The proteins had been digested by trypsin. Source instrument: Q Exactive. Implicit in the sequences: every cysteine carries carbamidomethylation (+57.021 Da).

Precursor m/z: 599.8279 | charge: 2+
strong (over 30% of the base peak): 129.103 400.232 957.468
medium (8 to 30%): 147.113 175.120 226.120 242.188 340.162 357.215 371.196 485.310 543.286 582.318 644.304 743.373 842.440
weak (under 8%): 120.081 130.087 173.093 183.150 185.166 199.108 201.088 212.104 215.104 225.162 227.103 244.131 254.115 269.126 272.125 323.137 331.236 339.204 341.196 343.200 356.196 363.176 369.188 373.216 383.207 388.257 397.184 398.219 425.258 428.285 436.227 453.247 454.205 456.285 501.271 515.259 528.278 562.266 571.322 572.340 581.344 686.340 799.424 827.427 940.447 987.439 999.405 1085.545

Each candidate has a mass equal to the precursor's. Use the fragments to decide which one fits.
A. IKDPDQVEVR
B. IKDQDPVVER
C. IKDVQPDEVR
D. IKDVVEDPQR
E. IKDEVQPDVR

(D)
Ion types: b and y; matched: 7 for A, 7 for B, 10 for C, 12 for D and 7 for E.

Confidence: firm
Interpreted peaks:
- y3, 400.232
- y8, 957.468
- y6, 743.373
- y7, 842.440
- y1, 175.120
- y5, 644.304
- y9 2+, 543.286
- b2, 242.188
- b3, 357.215
- internal PQ, 226.120
- y4, 515.259
- y3-NH3, 383.207
- b4, 456.285
- internal KDV, 343.200
- b7, 799.424
- b3-H2O, 339.204
- internal KD, 244.131
- internal DV, 215.104
- y8-NH3, 940.447
- b2-NH3, 225.162